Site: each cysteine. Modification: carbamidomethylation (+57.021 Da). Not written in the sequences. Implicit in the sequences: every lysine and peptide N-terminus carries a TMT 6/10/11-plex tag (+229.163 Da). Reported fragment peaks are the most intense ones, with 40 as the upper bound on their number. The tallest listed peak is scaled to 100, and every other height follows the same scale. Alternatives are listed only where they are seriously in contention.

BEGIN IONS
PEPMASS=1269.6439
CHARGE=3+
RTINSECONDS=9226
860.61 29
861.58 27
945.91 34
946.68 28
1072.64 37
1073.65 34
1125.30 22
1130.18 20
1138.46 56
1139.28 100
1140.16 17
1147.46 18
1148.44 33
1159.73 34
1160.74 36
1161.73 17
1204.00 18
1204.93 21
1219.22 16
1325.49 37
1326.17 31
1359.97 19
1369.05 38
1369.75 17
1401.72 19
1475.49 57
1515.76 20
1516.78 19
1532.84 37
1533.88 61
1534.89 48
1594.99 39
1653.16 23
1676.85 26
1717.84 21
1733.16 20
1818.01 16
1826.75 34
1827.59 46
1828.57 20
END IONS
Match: DIYYNNMEEICGGEKPYLSPDILEEK
Match confidence: probable, 90%
Elemental formula: C161[13C]12H267N34[15N]3O54S2 | Mass error: +1.6 ppm | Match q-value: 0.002 | Organism: Mus musculus | Neutral mass: 3805.910 Da
Ions assigned:
  860.61 y5+
  1072.64 y7+
  1159.73 y8+
  1532.84 y11+
  945.91 y12++
  1147.46 y16++
  1204.00 y17++
  1401.72 b9+
  1138.46 b15++
  1515.76 y11-NH3+
  1516.78 y11-NH3+ isotope

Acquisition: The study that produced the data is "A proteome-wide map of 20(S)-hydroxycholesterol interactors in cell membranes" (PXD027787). Taxonomy: Mus musculus. Digested with trypsin. Precursors were fragmented using CID. Fragment masses are of low resolution, good to about 0.5 m/z.